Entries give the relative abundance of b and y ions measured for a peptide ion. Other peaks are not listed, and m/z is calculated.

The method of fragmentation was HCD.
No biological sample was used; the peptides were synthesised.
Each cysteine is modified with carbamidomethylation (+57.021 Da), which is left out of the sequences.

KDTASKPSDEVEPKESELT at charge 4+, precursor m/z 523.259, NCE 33
	120.066 / 1.000 y1+
	173.092 / 0.020 b3++
	233.150 / 0.070 y2+
	244.129 / 0.080 b2+
	345.177 / 0.030 b3+
	402.211 / 0.020 y7++
	408.217 / 0.010 b8++
	416.214 / 0.040 b4+
	449.224 / 0.010 y4+
	465.730 / 0.050 b9++
	503.246 / 0.060 b5+
	530.251 / 0.120 b10++
	547.937 / 0.040 b15+++
	576.948 / 0.050 b16+++
	579.786 / 0.110 b11++
	580.788 / 0.020 y10++
	619.962 / 0.070 b17+++
	631.341 / 0.100 b6+
	644.307 / 0.220 b12++
	657.657 / 0.020 b18+++
	692.833 / 0.070 b13++
	756.881 / 0.020 b14++
	803.415 / 0.030 y7+
	821.402 / 0.020 b15++
	864.918 / 0.020 b16++
	929.439 / 0.030 b17++
	930.453 / 0.020 b9+
	1158.564 / 0.010 b11+
	1287.606 / 0.020 b12+

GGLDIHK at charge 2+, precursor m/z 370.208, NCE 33
	115.050 / 0.170 b2+
	147.113 / 0.250 y1+
	228.134 / 0.070 b3+
	256.645 / 0.030 y4++
	284.172 / 0.810 y2+
	313.187 / 0.150 y5++
	341.698 / 0.150 y6++
	343.161 / 0.070 b4+
	397.256 / 0.310 y3+
	512.283 / 1.000 y4+
	625.367 / 0.130 y5+
	682.388 / 0.020 y6+

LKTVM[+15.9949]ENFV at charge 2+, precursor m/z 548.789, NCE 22
	118.086 / 0.640 y1+
	242.186 / 0.450 b2+
	265.155 / 0.580 y2+
	379.198 / 0.080 y3+
	416.715 / 0.490 b7++
	442.302 / 0.130 b4+
	490.250 / 1.000 b8++
	589.338 / 0.270 b5+
	655.276 / 0.150 y5+
	718.380 / 0.150 b6+
	832.423 / 0.950 b7+
	855.392 / 0.180 y7+
	979.492 / 0.970 b8+
	983.487 / 0.050 y8+

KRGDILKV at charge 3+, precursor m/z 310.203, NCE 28
	118.086 / 1.000 y1+
	229.130 / 0.250 b4++
	246.181 / 0.950 y2+
	359.265 / 0.400 y3+
	457.252 / 0.900 b4+
	570.336 / 0.800 b5+
	683.420 / 0.750 b6+

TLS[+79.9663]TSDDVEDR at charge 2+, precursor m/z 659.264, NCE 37
	175.119 / 1.000 y1+
	215.139 / 0.290 b2+
	290.146 / 0.410 y2+
	419.188 / 0.300 y3+
	518.257 / 0.780 y4+
	633.284 / 0.630 y5+
	748.311 / 0.370 y6+
	835.343 / 0.740 y7+
	936.391 / 0.520 y8+
	1103.389 / 0.100 y9+

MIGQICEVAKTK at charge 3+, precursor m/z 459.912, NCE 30
	147.113 / 0.120 y1+
	245.132 / 0.190 b2+
	273.684 / 0.020 y5++
	302.153 / 0.010 b3+
	376.255 / 0.150 y3+
	418.221 / 0.100 y7++
	430.212 / 0.140 b4+
	447.293 / 0.370 y4+
	474.763 / 0.190 y8++
	538.792 / 0.080 y9++
	543.296 / 0.060 b5+
	546.361 / 0.240 y5+
	567.303 / 1.000 y10++
	623.845 / 0.410 y11++
	675.404 / 0.310 y6+
	703.327 / 0.010 b6+
	832.369 / 0.030 b7+
	835.434 / 0.640 y7+
	948.518 / 0.390 y8+
	1076.577 / 0.010 y9+
	1133.598 / 0.050 y10+

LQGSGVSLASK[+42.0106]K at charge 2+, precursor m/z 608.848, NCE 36
	147.113 / 0.080 y1+
	242.150 / 0.450 b2+
	299.171 / 0.120 b3+
	317.218 / 0.310 y2+
	404.250 / 0.520 y3+
	475.287 / 0.450 y4+
	588.372 / 0.210 y5+
	675.404 / 0.610 y6+
	774.472 / 0.090 y7+
	831.493 / 0.260 y8+
	918.525 / 0.160 y9+
	975.547 / 1.000 y10+
	1103.605 / 0.020 y11+